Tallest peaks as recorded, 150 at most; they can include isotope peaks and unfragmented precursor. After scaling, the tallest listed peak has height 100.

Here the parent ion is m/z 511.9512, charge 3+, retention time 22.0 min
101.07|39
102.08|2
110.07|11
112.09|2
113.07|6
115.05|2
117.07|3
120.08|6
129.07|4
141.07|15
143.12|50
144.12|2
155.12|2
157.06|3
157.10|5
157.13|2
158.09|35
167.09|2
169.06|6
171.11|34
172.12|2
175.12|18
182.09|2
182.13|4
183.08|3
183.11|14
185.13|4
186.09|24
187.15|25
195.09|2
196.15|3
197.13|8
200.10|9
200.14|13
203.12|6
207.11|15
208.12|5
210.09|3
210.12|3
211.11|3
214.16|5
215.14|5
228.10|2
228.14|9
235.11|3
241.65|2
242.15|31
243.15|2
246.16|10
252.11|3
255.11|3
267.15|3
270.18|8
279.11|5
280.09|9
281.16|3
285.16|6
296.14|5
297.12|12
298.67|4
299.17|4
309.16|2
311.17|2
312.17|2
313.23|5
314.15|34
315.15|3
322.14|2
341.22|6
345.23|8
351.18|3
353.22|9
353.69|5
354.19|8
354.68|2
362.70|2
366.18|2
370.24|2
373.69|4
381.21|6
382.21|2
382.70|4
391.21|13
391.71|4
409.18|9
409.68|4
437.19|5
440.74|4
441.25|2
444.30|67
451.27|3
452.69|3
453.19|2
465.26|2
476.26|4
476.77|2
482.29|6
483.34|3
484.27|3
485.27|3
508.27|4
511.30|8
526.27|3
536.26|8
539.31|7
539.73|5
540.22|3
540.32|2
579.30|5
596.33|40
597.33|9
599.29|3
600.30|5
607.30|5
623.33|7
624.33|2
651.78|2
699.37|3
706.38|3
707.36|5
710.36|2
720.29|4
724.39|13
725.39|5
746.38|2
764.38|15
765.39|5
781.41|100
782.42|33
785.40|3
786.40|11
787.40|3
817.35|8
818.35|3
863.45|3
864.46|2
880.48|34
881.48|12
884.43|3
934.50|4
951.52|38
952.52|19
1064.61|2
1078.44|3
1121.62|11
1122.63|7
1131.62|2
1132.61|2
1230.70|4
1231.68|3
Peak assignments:
175.12,y1
246.16,y2
345.23,y3
482.29,y4
241.65,y4^2+
539.31,y5
596.33,y6
298.67,y6^2+
724.39,y7
362.70,y7^2+
781.41,y8
391.21,y8^2+
880.48,y9
440.74,y9^2+
951.52,y10
476.26,y10^2+
1064.61,y11
1121.62,y12
186.09,b2
314.15,b3
465.26,y4-NH3
579.30,y6-NH3
707.36,y7-NH3
354.19,y7-NH3^2+
764.38,y8-NH3
382.70,y8-NH3^2+
863.45,y9-NH3
934.50,y10-NH3
169.06,b2-NH3
296.14,b3-H2O
297.12,b3-NH3
158.09,a2
115.05,internal GG
143.12,internal GI-CO
157.10,internal VG
157.13,internal IA-CO
167.09,internal GH-CO
171.11,internal GI
185.13,internal IA
195.09,internal GH
200.10,internal AQ
200.14,internal QV-CO
228.14,internal QV
242.15,internal GIA
252.11,internal GGH
270.18,internal VGI
285.16,internal QVG
299.17,internal AQV
341.22,internal VGIA
351.18,internal GGHV
101.07,imm Q
110.07,imm H
112.09,imm R-NH3
102.08,imm Q 13C
144.12,internal GI-CO 13C
172.12,internal GI 13C
243.15,internal GIA 13C
315.15,b3 13C
354.68,y7-NH3^2+ 13C
391.71,y8^2+ 13C
441.25,y9^2+ 13C
476.77,y10^2+ 13C
540.32,y5 13C
597.33,y6 13C
725.39,y7 13C
765.39,y8-NH3 13C
782.42,y8 13C
864.46,y9-NH3 13C
881.48,y9 13C
952.52,y10 13C
1122.63,y12 13C
Sequence: NAQVGIAVGQGGHVAR
Chance of being right: 90%
Elemental formula: C64H108N24O20 | Calculated monoisotopic mass: 1532.8172 Da | Explained intensity: 66% | Cleavages seen: 14 of 15 | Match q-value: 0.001 | Protein match: NAD(P)/FAD-dependent oxidoreductase (JK351_17155, A0A8T5C4U4) | Stretches of unproven order: N1-A2

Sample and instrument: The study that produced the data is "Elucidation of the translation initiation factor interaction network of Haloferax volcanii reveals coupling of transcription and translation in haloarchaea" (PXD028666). The origin of the sample is Haloferax volcanii. Conditions of this sample: material: cytoplasmic extract, nickel affinity eluate; extract: His6-tag co-affinity isolation, tryptic digest. Peptides were generated by digestion with trypsin. MS2 spectra: HCD, acquired on LTQ Orbitrap Velos.